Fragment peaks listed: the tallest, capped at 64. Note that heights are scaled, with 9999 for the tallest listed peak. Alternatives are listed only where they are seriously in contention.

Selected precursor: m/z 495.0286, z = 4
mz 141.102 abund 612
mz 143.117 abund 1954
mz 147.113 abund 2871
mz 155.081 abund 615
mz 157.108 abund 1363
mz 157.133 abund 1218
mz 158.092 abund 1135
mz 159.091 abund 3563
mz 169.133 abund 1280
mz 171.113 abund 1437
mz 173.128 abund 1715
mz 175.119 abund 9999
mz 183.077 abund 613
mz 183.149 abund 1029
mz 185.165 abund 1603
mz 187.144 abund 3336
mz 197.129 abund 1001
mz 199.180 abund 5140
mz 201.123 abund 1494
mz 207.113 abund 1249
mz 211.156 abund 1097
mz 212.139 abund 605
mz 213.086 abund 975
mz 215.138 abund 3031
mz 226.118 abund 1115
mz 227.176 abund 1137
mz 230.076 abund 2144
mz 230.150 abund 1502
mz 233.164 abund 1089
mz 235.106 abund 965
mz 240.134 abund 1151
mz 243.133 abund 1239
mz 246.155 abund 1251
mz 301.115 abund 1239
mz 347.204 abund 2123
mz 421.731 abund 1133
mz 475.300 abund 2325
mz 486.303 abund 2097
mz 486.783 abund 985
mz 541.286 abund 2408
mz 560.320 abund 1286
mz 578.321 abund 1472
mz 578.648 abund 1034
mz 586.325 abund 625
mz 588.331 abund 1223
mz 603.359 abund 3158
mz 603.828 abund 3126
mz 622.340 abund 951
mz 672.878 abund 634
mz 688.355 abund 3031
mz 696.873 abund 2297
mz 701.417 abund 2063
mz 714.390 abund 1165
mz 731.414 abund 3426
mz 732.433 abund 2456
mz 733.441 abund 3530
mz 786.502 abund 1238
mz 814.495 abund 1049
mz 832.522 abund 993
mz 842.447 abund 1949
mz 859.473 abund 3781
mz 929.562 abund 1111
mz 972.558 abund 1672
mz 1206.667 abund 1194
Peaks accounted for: 175.119 = y1 +R | 246.155 = y2 +A | 347.204 = y3 +T | 475.300 = y4 +K | 603.359 = y5 +Q | 731.414 = y6 +Q | 859.473 = y7 +Q | 972.558 = y8 +L | 486.783 = y8++ | 560.320 = y9++ +F | 1206.667 = y10 +S | 603.828 = y10++ | 696.873 = y11++ +W | 227.176 = b2 +IL | 157.108 = y1-H2O | 158.092 = y1-NH3 | 586.325 = y5-NH3 | 714.390 = y6-NH3 | 842.447 = y7-NH3 | 421.731 = y7-NH3++ | 688.355 = y11-NH3++ | 199.180 = a2 | 207.113 = int. SF-CO | 212.139 = int. TK-H2O | 215.138 = int. LE-CO | 230.150 = int. TK | 235.106 = int. SF | 243.133 = int. LE | 159.091 = immonium W
Likeliest peptide: ILETKWSFLQQQKTAR (99%)
Formula: C90H145N25O25 | Mass error: +0.5 ppm | Matched intensity: 56% | Cleavages seen: 12 of 15 | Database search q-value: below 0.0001 | Source protein: Keratin, type II cytoskeletal 8 (KRT8, A0A5F5PVN6) | Location: 124-139 | Organism: Equus caballus | Observed mass: 1976.085 Da | Stretches of unproven order: E3-K5

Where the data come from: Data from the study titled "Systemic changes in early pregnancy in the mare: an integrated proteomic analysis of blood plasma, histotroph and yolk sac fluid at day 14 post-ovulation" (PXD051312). The analysed material came from Equus caballus. Peptides were generated by digestion with trypsin. MS2 fragmentation method: HCD.